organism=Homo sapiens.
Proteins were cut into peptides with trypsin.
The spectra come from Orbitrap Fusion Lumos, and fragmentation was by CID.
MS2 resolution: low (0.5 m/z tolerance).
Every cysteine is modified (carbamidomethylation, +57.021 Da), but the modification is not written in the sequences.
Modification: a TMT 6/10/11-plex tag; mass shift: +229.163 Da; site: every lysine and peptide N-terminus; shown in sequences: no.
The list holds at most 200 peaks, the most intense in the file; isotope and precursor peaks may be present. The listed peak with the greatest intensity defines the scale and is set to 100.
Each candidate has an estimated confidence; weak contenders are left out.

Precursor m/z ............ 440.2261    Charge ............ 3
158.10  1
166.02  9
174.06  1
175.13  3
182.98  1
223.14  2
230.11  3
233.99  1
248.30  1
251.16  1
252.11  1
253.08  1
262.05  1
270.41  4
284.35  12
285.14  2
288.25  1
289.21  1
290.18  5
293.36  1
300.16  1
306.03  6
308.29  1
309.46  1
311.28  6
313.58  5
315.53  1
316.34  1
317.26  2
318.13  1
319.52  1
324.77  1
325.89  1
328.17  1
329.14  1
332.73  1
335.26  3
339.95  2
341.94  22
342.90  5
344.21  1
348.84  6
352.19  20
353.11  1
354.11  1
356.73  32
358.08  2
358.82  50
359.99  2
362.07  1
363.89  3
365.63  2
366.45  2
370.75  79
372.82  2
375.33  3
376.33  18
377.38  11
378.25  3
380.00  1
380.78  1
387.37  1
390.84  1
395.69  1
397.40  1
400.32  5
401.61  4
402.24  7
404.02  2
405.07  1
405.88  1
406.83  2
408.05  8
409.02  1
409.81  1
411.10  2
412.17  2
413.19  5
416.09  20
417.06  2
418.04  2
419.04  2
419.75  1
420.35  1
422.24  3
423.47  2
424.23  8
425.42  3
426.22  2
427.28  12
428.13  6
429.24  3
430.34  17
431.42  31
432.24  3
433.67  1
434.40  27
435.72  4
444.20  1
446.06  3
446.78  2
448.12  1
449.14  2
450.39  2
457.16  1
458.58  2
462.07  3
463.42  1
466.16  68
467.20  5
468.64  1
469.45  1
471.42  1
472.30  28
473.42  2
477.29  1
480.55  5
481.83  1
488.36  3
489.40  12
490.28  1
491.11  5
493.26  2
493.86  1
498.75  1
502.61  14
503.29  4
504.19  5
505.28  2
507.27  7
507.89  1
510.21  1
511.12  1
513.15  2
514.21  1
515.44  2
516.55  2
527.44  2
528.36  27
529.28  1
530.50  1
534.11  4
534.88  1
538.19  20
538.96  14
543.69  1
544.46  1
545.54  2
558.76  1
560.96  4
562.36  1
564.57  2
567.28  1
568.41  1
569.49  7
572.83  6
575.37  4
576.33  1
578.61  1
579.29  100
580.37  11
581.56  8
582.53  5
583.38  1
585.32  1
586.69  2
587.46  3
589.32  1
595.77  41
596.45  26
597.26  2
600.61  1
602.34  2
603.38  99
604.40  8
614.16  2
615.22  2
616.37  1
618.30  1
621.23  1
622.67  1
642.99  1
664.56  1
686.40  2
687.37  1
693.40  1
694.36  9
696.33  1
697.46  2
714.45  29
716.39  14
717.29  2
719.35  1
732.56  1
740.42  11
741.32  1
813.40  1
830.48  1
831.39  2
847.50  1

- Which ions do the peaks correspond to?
  175.13  y1 +R
466.16  y3 +CM
579.29  y4 +L
290.18  y4 2+
716.39  y5 +H
358.82  y5 2+
424.23  y6 2+ +M
472.30  b2 +EL
603.38  b3 +M
740.42  b4 +H
370.75  b4 2+
427.28  b5 2+ +L
507.27  b6 2+ +C
572.83  b7 2+ +M
575.37  a3
434.40  prec-H2O 3+
467.20  y3 iso1
473.42  b2 iso1
580.37  y4 iso1
604.40  b3 iso1
717.29  y5 iso1
741.32  b4 iso1

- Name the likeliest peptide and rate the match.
  ELMHLCMR, near certain, 99%

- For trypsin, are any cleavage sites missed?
  None.

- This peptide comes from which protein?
  Phosphatidylinositol 4,5-bisphosphate 3-kinase catalytic subunit delta isoform (PIK3CD, O00329), residues 713 to 720.